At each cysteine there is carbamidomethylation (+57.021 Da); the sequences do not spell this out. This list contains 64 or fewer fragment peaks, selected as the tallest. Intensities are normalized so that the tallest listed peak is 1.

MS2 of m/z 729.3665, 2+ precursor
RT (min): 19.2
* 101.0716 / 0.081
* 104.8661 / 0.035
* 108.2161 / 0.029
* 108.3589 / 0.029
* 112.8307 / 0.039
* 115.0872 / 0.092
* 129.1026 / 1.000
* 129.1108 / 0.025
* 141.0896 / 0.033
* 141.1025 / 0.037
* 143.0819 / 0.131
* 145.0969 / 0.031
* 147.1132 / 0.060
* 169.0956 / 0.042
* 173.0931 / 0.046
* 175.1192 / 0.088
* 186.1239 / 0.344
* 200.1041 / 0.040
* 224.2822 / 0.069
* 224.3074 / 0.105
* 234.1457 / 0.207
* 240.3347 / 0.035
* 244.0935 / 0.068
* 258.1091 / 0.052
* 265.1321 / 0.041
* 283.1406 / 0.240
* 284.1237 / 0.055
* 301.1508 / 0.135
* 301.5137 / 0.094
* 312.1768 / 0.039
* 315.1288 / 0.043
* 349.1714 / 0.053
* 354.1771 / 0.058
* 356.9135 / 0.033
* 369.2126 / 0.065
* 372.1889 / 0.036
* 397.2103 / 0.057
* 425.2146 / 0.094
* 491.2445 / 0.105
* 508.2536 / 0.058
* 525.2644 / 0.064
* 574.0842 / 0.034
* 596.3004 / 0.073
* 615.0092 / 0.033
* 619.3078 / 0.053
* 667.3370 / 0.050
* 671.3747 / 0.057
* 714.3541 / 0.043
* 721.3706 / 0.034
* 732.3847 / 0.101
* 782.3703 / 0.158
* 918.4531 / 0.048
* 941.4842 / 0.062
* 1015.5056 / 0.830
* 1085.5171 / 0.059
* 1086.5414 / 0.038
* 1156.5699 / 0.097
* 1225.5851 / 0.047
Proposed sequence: AADGKPADIQAADSK
Estimated confidence: 99%
Modified residues: none
Formula: C60H100N18O24
Mass error: +1.8 ppm
Matched intensity: 60%
Protein match: Small secreted protein (OGH68_20175, A0ABY6I969)
Neutral mass: 1456.718 Da
Peptide ends: one end was not made by the enzyme
Residues whose order the peaks leave open: A7-D8
Marked peaks:
| m/z | ion |
|---|---|
| 147.1132 | y1 +K |
| 234.1457 | y2 +S |
| 349.1714 | y3 +D |
| 491.2445 | y5 +AA |
| 619.3078 | y6 +Q |
| 732.3847 | y7 +I |
| 918.4531 | y9 +AD |
| 1015.5056 | y10 +P |
| 508.2536 | y10(2+) |
| 143.0819 | b2 +AA |
| 258.1091 | b3 +D |
| 315.1288 | b4 +G |
| 129.1026 | y1-H2O |
| 425.2146 | b5-H2O |
| 115.0872 | a2 |
| 244.0935 | int(ADG) |
| 284.1237 | int(PAD) |
| 301.1508 | int(DGK) |
| 372.1889 | int(ADGK) |
| 397.2103 | int(PADI) |
| 525.2644 | int(PADIQ) |
| 596.3004 | int(PADIQA) |
| 101.0716 | imm(Q) |

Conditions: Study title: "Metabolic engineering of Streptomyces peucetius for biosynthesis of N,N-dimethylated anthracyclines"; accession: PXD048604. The sample analysed here came from Streptomyces peucetius subsp. caesius. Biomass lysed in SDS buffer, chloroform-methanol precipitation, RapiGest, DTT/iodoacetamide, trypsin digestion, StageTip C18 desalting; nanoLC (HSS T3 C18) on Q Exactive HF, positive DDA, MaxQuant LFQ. Digestion protease: trypsin. MS/MS on Q Exactive HF, fragmentation by HCD.